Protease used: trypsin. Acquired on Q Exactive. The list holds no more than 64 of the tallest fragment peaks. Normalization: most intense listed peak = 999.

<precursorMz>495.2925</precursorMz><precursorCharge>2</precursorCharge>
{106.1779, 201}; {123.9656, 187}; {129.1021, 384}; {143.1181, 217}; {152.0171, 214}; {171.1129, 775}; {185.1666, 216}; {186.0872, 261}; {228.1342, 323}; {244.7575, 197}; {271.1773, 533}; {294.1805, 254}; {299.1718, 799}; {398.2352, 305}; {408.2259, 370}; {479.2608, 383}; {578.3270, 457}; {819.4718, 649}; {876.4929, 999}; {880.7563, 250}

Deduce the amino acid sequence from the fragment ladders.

Given a precursor m/z of 495.2925 and a charge of 2+, the neutral mass equals 988.570 Da.

y series, C-terminal end first, starting from the mass of water plus a proton (19.018):
y2 294.1805: +275.1627 = a gap that may be F + K (this step gives no order)
y3 408.2259: +114.0454 = N
y4 479.2608: +71.0349 = A
y5 578.3270: +99.0662 = V
y ion 819.4718: +241.1448 = a gap that may be L/I + Q (this step gives no order)
y ion 876.4929: +57.0211 = G
Interval from the last y ion to the full peptide (MH+): 113.08 = L/I

The b ladder begins at 1.007 (a proton) and is read from the N-terminus:
b2 171.1129: +170.1056 = a gap that may be A + V, or G + L/I (this step gives no order)
b3 228.1342: +57.0213 = G
b4 299.1718: +71.0376 = A

b 299.1718 plus y 578.3270 differs from the neutral mass plus two protons by 113.09 = L/I

These singly charged ions give only part of the sequence: LGGALVAN{275.1627}. Leu and Ile weigh the same, so both are written L.

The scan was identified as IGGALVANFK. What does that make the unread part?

- FK: calculated 275.163, observed 275.1627
Its calculated mass is 988.571 Da, and the precursor gives 988.570.

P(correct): 0.99
Annotation: 129.1021 y(1)-H2O, 143.1181 a(2), 171.1129 b(2), 186.0872 int. AN, 228.1342 b(3), 271.1773 a(4), 294.1805 y(2), 299.1718 b(4), 408.2259 y(3), 479.2608 y(4), 578.3270 y(5), 819.4718 y(8), 876.4929 y(9)